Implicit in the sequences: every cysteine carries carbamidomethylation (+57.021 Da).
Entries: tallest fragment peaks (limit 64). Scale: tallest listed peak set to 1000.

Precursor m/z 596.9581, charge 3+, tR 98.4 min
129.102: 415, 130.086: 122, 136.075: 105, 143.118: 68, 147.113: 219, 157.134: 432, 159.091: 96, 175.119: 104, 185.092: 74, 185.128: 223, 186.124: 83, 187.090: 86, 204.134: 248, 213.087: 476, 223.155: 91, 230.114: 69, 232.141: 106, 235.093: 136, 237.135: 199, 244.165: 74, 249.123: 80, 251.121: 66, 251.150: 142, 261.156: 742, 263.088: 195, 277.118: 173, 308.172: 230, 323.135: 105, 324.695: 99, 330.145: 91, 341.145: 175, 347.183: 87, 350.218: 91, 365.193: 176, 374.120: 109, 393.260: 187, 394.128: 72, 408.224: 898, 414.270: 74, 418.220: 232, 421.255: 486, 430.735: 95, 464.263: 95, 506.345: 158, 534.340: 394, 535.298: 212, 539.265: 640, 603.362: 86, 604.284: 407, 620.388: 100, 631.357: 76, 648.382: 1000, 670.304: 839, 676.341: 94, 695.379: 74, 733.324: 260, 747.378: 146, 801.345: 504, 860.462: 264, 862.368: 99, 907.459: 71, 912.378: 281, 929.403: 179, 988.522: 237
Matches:
1) IAVHINPDQMMMFGGK	firm
Modifications: none; Formula: C78H125N21O21S3; Share of listed intensity explained: 78%; Protein: Macrophage migration inhibitory factor (mif, E1UJ68); Measured neutral mass: 1787.852 Da
Matched peaks:
147.113	y1
204.134	y2
261.156	y3
408.224	y4
539.265	y5
670.304	y6
801.345	y7
929.403	y8
185.128	b2
421.255	b4
534.340	b5
648.382	b6
324.695	b6++
860.462	b8
430.735	b8++
988.522	b9
129.102	y1-H2O
130.086	y1-NH3
186.124	y2-H2O
912.378	y8-NH3
631.357	b6-NH3
157.134	a2
393.260	a4
506.345	a5
620.388	a6
185.092	int PD-CO
213.087	int PD
223.155	int HI-CO
235.093	int MM-CO
237.135	int VH
251.150	int HI
263.088	int MM
308.172	int AVH
341.145	int PDQ
350.218	int VHI
365.193	int HIN
394.128	int MMM
464.263	int VHIN

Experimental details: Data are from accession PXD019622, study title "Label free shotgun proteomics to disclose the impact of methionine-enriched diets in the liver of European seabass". The sample was taken from Dicentrarchus labrax. Conditions of this sample: material: liver; time: 85 days of feeding. The digestion used trypsin. Instrument: Q Exactive.